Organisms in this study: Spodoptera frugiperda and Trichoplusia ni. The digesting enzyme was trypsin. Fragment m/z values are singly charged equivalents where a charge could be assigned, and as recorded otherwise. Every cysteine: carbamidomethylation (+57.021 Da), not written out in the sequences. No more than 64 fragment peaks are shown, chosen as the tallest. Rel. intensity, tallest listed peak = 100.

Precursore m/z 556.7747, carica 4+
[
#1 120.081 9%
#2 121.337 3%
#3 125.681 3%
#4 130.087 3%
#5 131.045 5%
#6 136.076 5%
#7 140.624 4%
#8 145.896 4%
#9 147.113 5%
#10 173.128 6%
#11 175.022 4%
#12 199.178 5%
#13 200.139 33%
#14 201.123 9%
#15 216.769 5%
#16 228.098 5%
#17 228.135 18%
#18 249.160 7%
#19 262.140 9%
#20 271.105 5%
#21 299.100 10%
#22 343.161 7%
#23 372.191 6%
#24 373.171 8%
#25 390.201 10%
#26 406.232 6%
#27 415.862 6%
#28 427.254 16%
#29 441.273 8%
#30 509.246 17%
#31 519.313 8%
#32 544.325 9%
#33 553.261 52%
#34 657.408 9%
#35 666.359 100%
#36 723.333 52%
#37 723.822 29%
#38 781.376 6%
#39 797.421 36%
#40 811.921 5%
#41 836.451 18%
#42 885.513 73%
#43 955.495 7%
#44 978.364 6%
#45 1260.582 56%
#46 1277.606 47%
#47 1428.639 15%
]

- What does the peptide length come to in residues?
  19 amino acid residues.

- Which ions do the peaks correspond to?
  147.113: y1, 262.140: y2, 390.201: y3, 553.261: y4, 836.451: y7, 201.123: b2, 509.246: b9²⁺, 1260.582: b11, 723.333: b13²⁺, 130.087: y1-NH3, 372.191: y3-H2O, 373.171: y3-NH3, 1428.639: b13-NH3, 173.128: a2, 136.076: Y immonium

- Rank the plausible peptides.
  SLIHWHGADQDQGILYQDK - 0.99

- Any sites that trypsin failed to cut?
  No missed sites.

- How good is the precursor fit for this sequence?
  Since the calculated m/z is 556.7750, the error works out to -0.5 ppm.

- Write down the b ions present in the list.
  b2, b9, b11 and b13.